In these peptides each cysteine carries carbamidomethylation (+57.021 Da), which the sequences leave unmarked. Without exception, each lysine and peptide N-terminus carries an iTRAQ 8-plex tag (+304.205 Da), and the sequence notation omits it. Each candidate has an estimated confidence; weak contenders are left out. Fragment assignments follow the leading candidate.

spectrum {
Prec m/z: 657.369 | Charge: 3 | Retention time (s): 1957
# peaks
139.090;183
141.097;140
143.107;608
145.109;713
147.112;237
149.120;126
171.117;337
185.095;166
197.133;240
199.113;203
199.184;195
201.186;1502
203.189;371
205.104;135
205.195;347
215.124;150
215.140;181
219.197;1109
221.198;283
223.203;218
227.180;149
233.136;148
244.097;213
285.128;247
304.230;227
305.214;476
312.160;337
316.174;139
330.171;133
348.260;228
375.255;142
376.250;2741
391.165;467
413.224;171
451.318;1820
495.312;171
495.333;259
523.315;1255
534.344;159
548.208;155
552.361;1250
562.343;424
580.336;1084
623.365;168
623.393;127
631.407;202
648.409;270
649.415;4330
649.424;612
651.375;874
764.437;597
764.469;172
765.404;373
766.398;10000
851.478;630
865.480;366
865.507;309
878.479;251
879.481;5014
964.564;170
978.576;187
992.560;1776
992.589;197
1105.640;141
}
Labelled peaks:
348.260 → a1
376.250 → b1
451.318 → y1
495.333 → a2
523.315 → b2
534.344 → y2-H2O
552.361 → y2
580.336 → b3
631.407 → y3-H2O
649.415 → y3
651.375 → b4
764.437 → y4
766.398 → b5
865.480 → y5
879.481 → b6
964.564 → a7
978.576 → y6
992.560 → b7
1105.640 → b8
Hits:
* AFGADLILTDPTK - 0.99
Mods: only the fixed ones
Chemical formula: C76[13C]14H148N20[15N]2O26
Monoisotopic mass: 1969.1346 Da
Intensity explained: 70%
Backbone bonds with an ion: 12 of 12
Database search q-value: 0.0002

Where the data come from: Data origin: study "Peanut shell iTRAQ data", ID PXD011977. The sample material stems from Arachis hypogaea. Recorded for this sample: run type: fraction series; material: shell; extract: high-pH reversed-phase peptide fraction; itraq channels: mixed treatment conditions. The enzyme used for digestion was trypsin. Instrument = TripleTOF 5600.